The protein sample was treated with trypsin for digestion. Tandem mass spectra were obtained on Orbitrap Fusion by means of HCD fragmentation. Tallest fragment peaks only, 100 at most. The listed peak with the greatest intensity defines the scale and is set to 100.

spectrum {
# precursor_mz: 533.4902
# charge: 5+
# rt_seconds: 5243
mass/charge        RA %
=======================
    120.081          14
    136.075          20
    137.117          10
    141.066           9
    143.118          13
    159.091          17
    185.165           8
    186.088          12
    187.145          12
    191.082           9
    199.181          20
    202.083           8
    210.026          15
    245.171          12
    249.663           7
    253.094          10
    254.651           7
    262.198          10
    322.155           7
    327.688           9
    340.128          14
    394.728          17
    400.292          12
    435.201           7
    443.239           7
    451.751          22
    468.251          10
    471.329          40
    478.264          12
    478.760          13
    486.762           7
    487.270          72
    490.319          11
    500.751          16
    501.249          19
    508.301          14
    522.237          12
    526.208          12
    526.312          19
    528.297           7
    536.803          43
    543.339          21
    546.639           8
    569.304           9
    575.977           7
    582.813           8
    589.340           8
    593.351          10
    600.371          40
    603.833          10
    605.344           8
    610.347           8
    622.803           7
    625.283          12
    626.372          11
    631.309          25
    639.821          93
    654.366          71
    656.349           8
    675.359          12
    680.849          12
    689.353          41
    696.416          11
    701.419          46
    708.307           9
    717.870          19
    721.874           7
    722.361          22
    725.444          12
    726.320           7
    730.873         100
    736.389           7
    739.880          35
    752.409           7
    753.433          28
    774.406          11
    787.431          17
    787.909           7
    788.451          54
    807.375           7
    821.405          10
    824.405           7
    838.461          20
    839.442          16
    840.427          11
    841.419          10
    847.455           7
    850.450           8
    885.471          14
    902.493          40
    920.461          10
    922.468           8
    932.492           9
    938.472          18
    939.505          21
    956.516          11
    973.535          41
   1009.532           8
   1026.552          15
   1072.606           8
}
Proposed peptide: VR(+6)YTQVWSHDVTIVANSTEASR(+6)K(+4)
Reliability: 99%
Mods: a heavy SILAC label on R2, a heavy SILAC label on R22 and a SILAC label on K23 | Chemical formula: C103[13C]12H179[2H]4N35O37 | Theoretical neutral mass: 2662.4168 Da | Share of listed intensity explained: 68% | Bond coverage: 17 of 22 | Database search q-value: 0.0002 | Neutral mass: 2662.415 Da
Peak assignments: 730.873 [b12-H2O++] | 639.821 [b10++] | 487.270 [y9++] | 654.366 [b5] | 788.451 [y7] | 701.419 [y6] | 536.803 [y10++] | 973.535 [y9] | 689.353 [b11++] | 471.329 [y4] | 600.371 [y5] | 902.493 [y8] | 739.880 [b12++] | 753.433 [b6] | 631.309 [b10-NH3++] | 451.751 [y8++] | 939.505 [b7] | 136.075 [imm. Y] | 526.312 [b4] | 501.249 [internal-QVWS] | 159.091 [imm. W] | 394.728 [y7++] | 1026.552 [b8] | 885.471 [y8-NH3] | 508.301 [b4-H2O] | 340.128 [internal-SHD] | 478.760 [y9-NH3++] | 186.088 [internal-AN] | 526.208 [internal-WSHD] | 245.171 [b2-NH3] | 680.849 [b11-NH3++] | 400.292 [y3] | 478.264 [y9-H2O++] | 725.444 [a6] | 626.372 [a5] | 956.516 [y9-NH3] | 593.351 [y11++] | 253.094 [internal-HD] | 262.198 [b2] | 327.688 [b5++] | 1009.532 [b8-NH3] | 1072.606 [y10] | 202.083 [internal-NS] | 546.639 [y15+++] | 443.239 [y8-NH3++] | 254.651 [b4-H2O++] | 528.297 [y10-NH3++] | 787.909 [b13-NH3++]